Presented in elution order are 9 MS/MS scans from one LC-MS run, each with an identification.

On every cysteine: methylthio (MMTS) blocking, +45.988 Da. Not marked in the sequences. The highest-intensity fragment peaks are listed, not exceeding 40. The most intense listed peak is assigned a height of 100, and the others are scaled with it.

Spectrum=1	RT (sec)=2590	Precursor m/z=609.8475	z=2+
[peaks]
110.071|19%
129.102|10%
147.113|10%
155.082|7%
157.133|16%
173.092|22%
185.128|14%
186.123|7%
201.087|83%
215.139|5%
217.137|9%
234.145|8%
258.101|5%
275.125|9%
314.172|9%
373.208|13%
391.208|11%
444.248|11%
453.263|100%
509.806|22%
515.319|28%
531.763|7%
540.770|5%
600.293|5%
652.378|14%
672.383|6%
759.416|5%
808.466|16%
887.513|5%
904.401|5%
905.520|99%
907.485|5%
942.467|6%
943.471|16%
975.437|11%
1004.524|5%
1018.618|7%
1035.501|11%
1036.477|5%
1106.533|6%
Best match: AELPGVHPLASK (confidence 99%)
What each peak is: 147.113 is y1; 234.145 is y2; 515.319 is y5; 652.378 is y6; 808.466 is y8; 905.520 is y9; 453.263 is y9(2+); 509.806 is y10(2+); 201.087 is b2; 314.172 is b3; 129.102 is y1-H2O; 887.513 is y9-H2O; 173.092 is a2; 155.082 is internal-PG; 157.133 is internal-LA-CO; 185.128 is internal-LA; 391.208 is internal-PGVH; 110.071 is H immonium

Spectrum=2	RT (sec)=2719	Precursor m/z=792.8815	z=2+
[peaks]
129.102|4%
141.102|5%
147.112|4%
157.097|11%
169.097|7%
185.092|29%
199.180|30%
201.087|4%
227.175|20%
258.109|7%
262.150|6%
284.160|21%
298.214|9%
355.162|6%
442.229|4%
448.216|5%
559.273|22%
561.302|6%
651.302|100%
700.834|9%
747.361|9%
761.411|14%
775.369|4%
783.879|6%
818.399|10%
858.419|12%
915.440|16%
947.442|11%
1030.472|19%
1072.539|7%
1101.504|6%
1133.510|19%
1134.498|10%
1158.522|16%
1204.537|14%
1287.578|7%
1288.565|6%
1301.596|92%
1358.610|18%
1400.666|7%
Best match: SPVPAGEEAGELGESR (confidence 99%)
What each peak is: 262.150 is y2; 448.216 is y4; 561.302 is y5; 747.361 is y7; 818.399 is y8; 947.442 is y9; 1133.510 is y11; 1204.537 is y12; 1301.596 is y13; 651.302 is y13(2+); 1400.666 is y14; 700.834 is y14(2+); 185.092 is b2; 284.160 is b3; 157.097 is a2; 783.879 is precursor-H2O(2+); 141.102 is internal-PA-CO; 169.097 is internal-PA; 201.087 is internal-EA; 258.109 is internal-AGE; 355.162 is internal-PAGE

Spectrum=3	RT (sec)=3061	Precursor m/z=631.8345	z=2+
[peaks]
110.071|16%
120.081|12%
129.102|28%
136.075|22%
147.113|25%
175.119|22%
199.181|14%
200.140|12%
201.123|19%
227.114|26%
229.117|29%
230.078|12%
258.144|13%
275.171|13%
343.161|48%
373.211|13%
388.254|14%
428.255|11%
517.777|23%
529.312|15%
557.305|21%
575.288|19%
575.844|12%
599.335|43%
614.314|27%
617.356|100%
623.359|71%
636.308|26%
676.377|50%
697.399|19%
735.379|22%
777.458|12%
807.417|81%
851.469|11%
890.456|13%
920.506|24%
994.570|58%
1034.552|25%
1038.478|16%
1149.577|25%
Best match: LDNLMFRPEK (confidence 99%)
What each peak is: 147.113 is y1; 373.211 is y3; 529.312 is y4; 676.377 is y5; 807.417 is y6; 920.506 is y7; 1034.552 is y8; 517.777 is y8(2+); 1149.577 is y9; 575.288 is y9(2+); 229.117 is b2; 343.161 is b3; 890.456 is b7; 129.102 is y1-H2O; 258.144 is y2-H2O; 201.123 is a2; 230.078 is internal-DN; 120.081 is F immonium

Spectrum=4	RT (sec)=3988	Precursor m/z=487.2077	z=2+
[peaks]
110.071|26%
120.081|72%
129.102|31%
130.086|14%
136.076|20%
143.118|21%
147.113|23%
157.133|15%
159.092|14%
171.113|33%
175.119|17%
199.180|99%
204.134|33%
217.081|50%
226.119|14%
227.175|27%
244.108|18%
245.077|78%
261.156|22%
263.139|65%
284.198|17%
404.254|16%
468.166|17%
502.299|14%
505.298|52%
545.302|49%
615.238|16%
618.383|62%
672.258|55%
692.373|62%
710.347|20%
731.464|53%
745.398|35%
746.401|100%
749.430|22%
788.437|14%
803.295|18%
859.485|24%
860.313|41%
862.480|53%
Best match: LGMGFGSCR (confidence 99%)
What each peak is: 175.119 is y1; 468.166 is y4; 615.238 is y5; 672.258 is y6; 803.295 is y7; 860.313 is y8; 171.113 is b2; 143.118 is a2; 120.081 is F immonium

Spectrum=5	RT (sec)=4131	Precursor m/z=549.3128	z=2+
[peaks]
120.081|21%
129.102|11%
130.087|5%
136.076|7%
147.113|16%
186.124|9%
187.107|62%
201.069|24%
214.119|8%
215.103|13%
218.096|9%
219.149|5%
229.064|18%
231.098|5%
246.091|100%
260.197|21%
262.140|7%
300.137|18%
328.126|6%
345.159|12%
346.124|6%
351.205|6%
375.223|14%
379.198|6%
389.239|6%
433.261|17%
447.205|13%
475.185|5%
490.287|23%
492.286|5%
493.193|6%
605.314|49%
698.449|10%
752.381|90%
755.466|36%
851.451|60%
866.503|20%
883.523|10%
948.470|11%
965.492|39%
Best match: DVQGPLILDK (confidence 99%)
What each peak is: 147.113 is y1; 262.140 is y2; 375.223 is y3; 698.449 is y6; 755.466 is y7; 883.523 is y8; 215.103 is b2; 129.102 is y1-H2O; 130.087 is y1-NH3; 866.503 is y8-NH3; 433.261 is y8-H2O(2+); 187.107 is a2
Probably mixed in: MNVFDTELK/2 at m/z 548.77, with 246.091 is b2; 260.197 is y2; 345.159 is b3; 389.239 is y3; 490.287 is y4; 605.314 is y5; 752.381 is y6; 851.451 is y7; 965.492 is y8

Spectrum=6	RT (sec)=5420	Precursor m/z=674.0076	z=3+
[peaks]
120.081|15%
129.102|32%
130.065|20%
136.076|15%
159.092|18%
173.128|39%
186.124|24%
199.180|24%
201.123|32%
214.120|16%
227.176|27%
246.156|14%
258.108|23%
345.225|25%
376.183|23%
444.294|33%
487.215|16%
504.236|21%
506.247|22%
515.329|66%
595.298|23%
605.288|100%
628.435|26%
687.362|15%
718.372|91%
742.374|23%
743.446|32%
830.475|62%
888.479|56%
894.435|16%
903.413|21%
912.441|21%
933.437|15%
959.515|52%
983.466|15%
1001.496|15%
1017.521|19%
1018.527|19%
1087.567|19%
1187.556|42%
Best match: TVQDALSSMQESDIAVVAR (confidence 99%)
What each peak is: 246.156 is y2; 345.225 is y3; 444.294 is y4; 515.329 is y5; 743.446 is y7; 830.475 is y8; 959.515 is y9; 1087.567 is y10; 201.123 is b2; 933.437 is b9; 173.128 is a2

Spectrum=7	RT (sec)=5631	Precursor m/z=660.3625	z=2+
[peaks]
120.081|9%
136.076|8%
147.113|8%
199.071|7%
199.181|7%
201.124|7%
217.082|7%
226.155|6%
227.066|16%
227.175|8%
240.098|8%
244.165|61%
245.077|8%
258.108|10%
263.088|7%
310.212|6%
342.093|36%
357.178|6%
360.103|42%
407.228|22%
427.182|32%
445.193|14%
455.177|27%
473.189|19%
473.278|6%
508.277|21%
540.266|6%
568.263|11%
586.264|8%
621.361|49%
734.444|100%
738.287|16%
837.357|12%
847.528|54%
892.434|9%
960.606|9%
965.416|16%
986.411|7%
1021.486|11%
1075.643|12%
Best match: EDDLIILTYPK (confidence 99%)
What each peak is: 147.113 is y1; 244.165 is y2; 407.228 is y3; 508.277 is y4; 621.361 is y5; 734.444 is y6; 847.528 is y7; 960.606 is y8; 1075.643 is y9; 245.077 is b2; 360.103 is b3; 473.189 is b4; 226.155 is y2-H2O; 227.066 is b2-H2O; 342.093 is b3-H2O; 455.177 is b4-H2O; 568.263 is b5-H2O; 217.082 is a2; 445.193 is a4; 199.181 is internal-LI-CO; 227.175 is internal-LI; 136.076 is Y immonium

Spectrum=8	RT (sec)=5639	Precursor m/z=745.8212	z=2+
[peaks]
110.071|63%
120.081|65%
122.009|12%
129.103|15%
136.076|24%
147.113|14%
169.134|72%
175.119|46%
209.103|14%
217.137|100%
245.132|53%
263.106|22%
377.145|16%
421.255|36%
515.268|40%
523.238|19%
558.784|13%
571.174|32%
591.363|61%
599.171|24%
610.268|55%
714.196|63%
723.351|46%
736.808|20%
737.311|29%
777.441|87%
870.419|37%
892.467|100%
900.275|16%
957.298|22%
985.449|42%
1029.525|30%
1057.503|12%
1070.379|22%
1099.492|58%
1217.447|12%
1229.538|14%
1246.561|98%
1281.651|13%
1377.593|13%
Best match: (pyro)-QNCSHDWGIFVR (confidence 99%)
What each peak is: 175.119 is y1; 421.255 is y3; 591.363 is y5; 777.441 is y6; 892.467 is y7; 1029.525 is y8; 515.268 is y8(2+); 558.784 is y9(2+); 599.171 is b5; 714.196 is b6; 900.275 is b7; 957.298 is b8; 1070.379 is b9; 1217.447 is b10; 571.174 is a5; 736.808 is precursor-H2O(2+); 737.311 is precursor-NH3(2+); 110.071 is H immonium; 120.081 is F immonium
Probably mixed in: LMFNDFLSSSSDK/2 at m/z 745.85, with 147.113 is y1; 245.132 is b2; 523.238 is y5; 610.268 is y6; 723.351 is y7; 870.419 is y8; 985.449 is y9; 1099.492 is y10; 1246.561 is y11; 1377.593 is y12

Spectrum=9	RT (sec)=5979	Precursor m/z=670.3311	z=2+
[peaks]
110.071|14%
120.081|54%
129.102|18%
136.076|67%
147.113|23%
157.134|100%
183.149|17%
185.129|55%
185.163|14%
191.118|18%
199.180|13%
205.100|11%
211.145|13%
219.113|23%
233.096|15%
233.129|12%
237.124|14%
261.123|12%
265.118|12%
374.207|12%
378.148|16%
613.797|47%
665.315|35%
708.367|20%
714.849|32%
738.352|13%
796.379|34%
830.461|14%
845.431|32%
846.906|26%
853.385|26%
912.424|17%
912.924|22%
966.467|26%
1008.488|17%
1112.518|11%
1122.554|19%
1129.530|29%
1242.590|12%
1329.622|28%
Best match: LPYLDWDYVR (confidence 90%)
What each peak is: 738.352 is y5; 853.385 is y6; 966.467 is y7; 1129.530 is y8; 613.797 is y9(2+); 211.145 is b2; 374.207 is b3; 1112.518 is y8-NH3; 183.149 is a2; 136.076 is Y immonium

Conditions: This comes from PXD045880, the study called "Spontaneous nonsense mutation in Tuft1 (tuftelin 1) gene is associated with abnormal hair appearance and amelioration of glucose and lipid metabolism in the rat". Sample source (organism): Rattus norvegicus. The sample: strain: BXH6 recombinant inbred; material: liver; genotype: Tuft1 nonsense mutant. Digest: trypsin. MS instrument: Orbitrap Exploris 480 | fragmentation: HCD.